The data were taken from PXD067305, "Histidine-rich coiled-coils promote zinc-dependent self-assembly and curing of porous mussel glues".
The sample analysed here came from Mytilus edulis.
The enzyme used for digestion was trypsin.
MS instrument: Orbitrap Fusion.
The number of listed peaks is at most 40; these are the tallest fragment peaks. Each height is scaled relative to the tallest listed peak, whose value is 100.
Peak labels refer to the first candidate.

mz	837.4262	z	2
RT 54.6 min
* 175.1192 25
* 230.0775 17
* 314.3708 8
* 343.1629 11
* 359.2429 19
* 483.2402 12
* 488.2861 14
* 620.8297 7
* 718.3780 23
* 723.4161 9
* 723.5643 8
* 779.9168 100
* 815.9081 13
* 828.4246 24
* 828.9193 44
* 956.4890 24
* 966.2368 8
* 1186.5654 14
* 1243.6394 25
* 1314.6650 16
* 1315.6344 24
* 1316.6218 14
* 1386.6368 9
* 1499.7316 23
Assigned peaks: 175.12 -> y(1) +R | 359.24 -> y(3) +AL | 488.29 -> y(4) +E | 718.38 -> y(6) +TE | 779.92 -> y(14)++ | 230.08 -> b(2) +DN | 343.16 -> b(3) +L | 956.49 -> b(9) | 1186.57 -> b(11) +TE | 1315.63 -> b(12) +E | 1386.64 -> b(13) +A | 1499.73 -> b(14) +L | 1243.64 -> y(11)-NH3 | 1314.67 -> y(12)-NH3 | 828.42 -> p-H2O++ | 828.92 -> p-NH3++
Proposed sequence: DNLASALRDTEEALR [very high, 99%]
Modifications: none; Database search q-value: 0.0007; Species: Mytilus edulis; Measured neutral mass: 1672.838 Da